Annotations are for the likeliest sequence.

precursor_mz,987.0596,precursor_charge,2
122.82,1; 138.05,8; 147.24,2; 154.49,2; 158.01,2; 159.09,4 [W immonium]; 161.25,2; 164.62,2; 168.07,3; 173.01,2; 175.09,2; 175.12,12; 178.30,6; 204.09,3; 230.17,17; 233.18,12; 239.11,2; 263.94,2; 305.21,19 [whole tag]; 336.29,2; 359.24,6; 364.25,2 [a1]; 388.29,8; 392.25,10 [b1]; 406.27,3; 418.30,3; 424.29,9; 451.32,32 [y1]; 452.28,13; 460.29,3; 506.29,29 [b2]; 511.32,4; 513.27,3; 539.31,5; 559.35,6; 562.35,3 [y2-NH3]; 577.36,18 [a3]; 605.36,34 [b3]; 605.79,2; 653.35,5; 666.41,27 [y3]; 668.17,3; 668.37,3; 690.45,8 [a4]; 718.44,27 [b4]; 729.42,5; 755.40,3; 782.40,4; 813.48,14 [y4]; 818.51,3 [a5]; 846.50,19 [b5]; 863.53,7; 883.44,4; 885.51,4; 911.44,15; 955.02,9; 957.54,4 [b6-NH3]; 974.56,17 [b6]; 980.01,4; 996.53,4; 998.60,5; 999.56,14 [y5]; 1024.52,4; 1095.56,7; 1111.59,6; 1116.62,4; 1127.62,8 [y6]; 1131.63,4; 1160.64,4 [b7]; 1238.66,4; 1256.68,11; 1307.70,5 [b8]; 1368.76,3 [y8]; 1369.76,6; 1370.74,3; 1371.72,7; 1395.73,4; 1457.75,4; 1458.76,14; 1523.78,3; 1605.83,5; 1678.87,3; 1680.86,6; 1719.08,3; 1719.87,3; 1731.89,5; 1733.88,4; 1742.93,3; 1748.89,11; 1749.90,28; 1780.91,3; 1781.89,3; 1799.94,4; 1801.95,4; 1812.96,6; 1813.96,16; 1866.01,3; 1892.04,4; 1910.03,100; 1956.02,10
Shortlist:
- (+304.21)-SNVIQQWFSQK(+304.21): 0.99
Modifications: a TMTpro tag on the N-terminus and a TMTpro tag on K11
Chemical formula: C78[13C]14H143N19[15N]4O24
Precursor mass error: +1.0 ppm
Matched intensity: 37%
Cleavages seen: 9 of 10

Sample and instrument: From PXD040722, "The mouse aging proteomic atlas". The sample was obtained from Mus musculus. Recorded for this sample: strain: C57BL/6J; genotype: wild type; mixed in run: ages 6, 15, 24 and 30 months. Digest: trypsin. Note that the instrument was Orbitrap Fusion Lumos.